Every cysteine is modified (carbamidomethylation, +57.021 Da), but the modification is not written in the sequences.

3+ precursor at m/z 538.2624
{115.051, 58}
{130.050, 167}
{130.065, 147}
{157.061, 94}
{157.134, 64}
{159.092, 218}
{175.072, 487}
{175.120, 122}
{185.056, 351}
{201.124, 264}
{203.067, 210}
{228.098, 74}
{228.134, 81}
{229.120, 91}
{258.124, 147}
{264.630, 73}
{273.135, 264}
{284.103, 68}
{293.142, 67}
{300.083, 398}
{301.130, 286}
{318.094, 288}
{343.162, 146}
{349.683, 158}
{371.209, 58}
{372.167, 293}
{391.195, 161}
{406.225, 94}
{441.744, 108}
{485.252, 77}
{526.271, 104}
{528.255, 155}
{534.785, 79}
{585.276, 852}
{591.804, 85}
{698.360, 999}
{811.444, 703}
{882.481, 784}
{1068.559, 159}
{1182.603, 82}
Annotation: y1+ = 175.120, y3+ = 391.195, y4+ = 528.255, y4++ = 264.630, y5+ = 585.276, y5++ = 293.142, y6+ = 698.360, y6++ = 349.683, y7+ = 811.444, y7++ = 406.225, y8+ = 882.481, y8++ = 441.744, y9+ = 1068.559, y9++ = 534.785, y10+ = 1182.603, y10++ = 591.804, b2+ = 203.067, b3+ = 318.094, y9-NH3++ = 526.271, b2-H2O+ = 185.056, b3-H2O+ = 300.083, a2+ = 175.072, internal-DI-CO = 201.124, internal-IN = 228.134, internal-DI = 229.120, internal-WA = 258.124, internal-NW-CO = 273.135, internal-NW = 301.130, internal-DIN = 343.162, internal-WAI = 371.209, internal-NWA = 372.167, internal-INWA = 485.252, imm. W = 159.092
Peptide: DSDINWAILGHSER
Estimated confidence: high, 99%
Competing matches: none
Molecular formula: C69H105N21O24 | Calculated mass: 1611.7641 Da | Protein: Triosephosphate isomerase (FUG_LOCUS103904, A0A2H3G528) | Observed mass: 1611.765 Da

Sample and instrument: Organism of origin: Fusarium graminearum. Digestion of the proteins employed trypsin. Spectra from Q Exactive.